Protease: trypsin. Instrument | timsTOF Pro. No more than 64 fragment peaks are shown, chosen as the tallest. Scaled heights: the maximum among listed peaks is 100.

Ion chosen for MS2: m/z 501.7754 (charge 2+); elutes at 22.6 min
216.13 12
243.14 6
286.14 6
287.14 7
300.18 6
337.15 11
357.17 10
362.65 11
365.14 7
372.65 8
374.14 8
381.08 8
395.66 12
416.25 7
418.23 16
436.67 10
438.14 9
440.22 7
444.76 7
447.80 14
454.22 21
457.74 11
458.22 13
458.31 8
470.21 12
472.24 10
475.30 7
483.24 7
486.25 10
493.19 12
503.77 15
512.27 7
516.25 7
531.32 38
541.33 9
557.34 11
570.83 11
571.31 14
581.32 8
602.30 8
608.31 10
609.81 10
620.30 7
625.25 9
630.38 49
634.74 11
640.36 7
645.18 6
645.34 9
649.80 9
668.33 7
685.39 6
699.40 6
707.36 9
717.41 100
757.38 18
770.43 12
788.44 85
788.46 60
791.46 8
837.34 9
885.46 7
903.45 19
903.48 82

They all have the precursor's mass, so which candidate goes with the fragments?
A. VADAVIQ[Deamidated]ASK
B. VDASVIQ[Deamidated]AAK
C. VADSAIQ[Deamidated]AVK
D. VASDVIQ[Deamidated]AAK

B, that is, VDASVIQ[Deamidated]AAK.

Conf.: probable, 95%
Peak assignments: 286.14 b3; 418.23 y4; 454.22 b5-H2O; 472.24 b5; 531.32 y5; 630.38 y6; 699.40 y7-H2O; 717.41 y7; 770.43 y8-H2O; 788.44 y8; 885.46 y9-H2O; 903.48 y9